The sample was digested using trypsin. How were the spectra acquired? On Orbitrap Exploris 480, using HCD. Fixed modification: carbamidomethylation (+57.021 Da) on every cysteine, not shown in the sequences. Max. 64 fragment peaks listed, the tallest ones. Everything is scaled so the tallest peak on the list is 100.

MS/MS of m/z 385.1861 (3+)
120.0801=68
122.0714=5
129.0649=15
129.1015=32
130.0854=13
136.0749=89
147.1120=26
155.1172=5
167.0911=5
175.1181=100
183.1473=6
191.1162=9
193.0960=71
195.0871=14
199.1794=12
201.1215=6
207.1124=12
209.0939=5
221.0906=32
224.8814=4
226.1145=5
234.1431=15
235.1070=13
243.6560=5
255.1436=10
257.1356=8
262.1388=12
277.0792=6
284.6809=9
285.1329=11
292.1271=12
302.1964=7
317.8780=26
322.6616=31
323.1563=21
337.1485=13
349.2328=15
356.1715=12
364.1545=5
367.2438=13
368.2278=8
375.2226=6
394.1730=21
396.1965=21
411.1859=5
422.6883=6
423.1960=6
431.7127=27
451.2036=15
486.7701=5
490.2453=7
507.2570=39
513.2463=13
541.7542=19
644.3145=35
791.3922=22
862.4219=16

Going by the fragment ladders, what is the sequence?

The precursor ion at m/z 385.1861 carries charge 3+, so its neutral mass is 1152.536 Da.

y series, reading in from the C-terminus, initial value water plus a proton (19.018):
y1 147.1120: +128.0942 = K
y2 234.1431: +87.0311 = S
y3 394.1730: +160.0299 = C(+57.02)
y4 507.2570: +113.0840 = L/I
y5 644.3145: +137.0575 = H
y7 862.4219: +218.1074 = a gap that may be A + F (this step gives no order)
Delta mass, final y ion to intact peptide (MH+): 291.12 = a gap that may be Q + Y (this step gives no order)

b ladder from the N-terminus, baseline proton = 1.007:
b 129.0649: +128.0576 = a gap that may be Q, or A + G (this step gives no order)
b 292.1271: +163.0622 = Y

What the steps support is (128.0576 Da)Y(218.1074 Da)HLCSK; they leave the rest open. L stands for leucine or isoleucine, which have the same mass.

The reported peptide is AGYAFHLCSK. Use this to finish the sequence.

AG accounts for the 128.0576 gap (calc. 128.059).
AF accounts for the 218.1074 gap (calc. 218.106).
The peptide's calculated mass is 1152.539 Da.

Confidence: 0.99
Peak assignments: 120.0801 immonium F, 129.0649 b2, 129.1015 y1-H2O, 130.0854 y1-NH3, 136.0749 immonium Y, 147.1120 y1, 193.0960 internal GY-CO, 207.1124 internal YA-CO, 221.0906 internal GY, 234.1431 y2, 235.1070 internal YA, 285.1329 internal FH, 292.1271 b3, 322.6616 y5^2, 356.1715 internal AFH, 394.1730 y3, 396.1965 y6^2, 423.1960 y7-NH3^2, 431.7127 y7^2, 507.2570 y4, 513.2463 y8^2, 541.7542 y9^2, 644.3145 y5, 862.4219 y7